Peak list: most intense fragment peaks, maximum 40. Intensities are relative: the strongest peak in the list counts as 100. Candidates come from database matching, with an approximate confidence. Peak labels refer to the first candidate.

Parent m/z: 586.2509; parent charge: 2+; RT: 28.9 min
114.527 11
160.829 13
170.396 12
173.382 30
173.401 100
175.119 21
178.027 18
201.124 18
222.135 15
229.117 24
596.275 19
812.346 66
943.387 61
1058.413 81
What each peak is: {"175.119": "y1", "201.124": "a2", "229.117": "b2", "596.275": "y4", "812.346": "y6", "943.387": "y7", "1058.413": "y8"}
Candidates:
  IDMSEYQ[Deamidated]ER, probability 95%
Formula: C48H74N12O20S
Mass error: +0.8 ppm
Explained intensity: 59%
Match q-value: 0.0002
Stretches of unproven order: S4-E5, Y6-E8

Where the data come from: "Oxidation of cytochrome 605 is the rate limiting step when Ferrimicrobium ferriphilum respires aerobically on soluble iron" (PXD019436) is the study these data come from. The material is from Ferrimicrobium acidiphilum DSM 19497. Recorded for this sample: run type: fraction series; strain: DSM 19497; material: cells; fraction: basic reverse phase fraction 02. Proteolysis was carried out with trypsin. The spectra come from Orbitrap Fusion, and fragmentation was by HCD.